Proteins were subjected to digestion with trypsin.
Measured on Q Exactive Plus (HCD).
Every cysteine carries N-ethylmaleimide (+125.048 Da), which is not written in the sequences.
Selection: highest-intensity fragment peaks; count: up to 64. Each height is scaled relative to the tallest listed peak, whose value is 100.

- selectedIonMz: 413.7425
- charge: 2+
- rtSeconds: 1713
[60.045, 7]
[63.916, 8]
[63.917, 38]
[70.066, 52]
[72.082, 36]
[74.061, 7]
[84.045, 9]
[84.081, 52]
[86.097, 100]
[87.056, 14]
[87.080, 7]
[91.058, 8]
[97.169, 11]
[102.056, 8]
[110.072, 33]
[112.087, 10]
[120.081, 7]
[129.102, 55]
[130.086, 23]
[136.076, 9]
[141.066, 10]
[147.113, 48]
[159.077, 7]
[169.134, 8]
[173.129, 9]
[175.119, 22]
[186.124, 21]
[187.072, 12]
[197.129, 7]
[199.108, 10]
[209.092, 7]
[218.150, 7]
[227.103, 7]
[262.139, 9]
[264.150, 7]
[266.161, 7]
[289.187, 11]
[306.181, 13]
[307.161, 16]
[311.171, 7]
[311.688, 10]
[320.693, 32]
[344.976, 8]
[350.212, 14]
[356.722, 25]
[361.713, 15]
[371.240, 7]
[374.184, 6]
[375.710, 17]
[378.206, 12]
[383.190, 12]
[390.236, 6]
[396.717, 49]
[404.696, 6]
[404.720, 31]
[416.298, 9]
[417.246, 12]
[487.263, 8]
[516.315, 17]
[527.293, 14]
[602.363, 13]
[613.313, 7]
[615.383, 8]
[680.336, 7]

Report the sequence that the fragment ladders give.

Precursor neutral mass is 825.470 Da (m/z 413.7425, charge state 2+).

We read the y series from the C-terminus, starting from water plus a proton (19.018):
y1 147.113: +128.095 = K
y2 218.150: +71.037 = A
y3 289.187: +71.037 = A
y4 417.246: +128.059 = Q
y5 516.315: +99.069 = V
y6 615.383: +99.068 = V
Mass difference, last y ion to MH+: 211.09 = a gap that could be N + P

The steps fix {211.09}VVQAAK, where a mass stands for residues that they leave open.

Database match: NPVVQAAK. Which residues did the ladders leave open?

211.09 = NP (calculated 211.096)
Total: 825.471 Da calculated, 825.470 Da from the precursor.

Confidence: very strong, 99%
What each peak is: 70.066 (imm. P), 72.082 (imm. V), 84.045 (imm. Q-NH3), 84.081 (imm. K-NH3), 87.056 (a1+), 129.102 (y1-H2O+), 130.086 (y1-NH3+), 147.113 (y1+), 218.150 (y2+), 289.187 (y3+), 311.171 (b3+), 356.722 (y7++), 417.246 (y4+), 516.315 (y5+), 615.383 (y6+)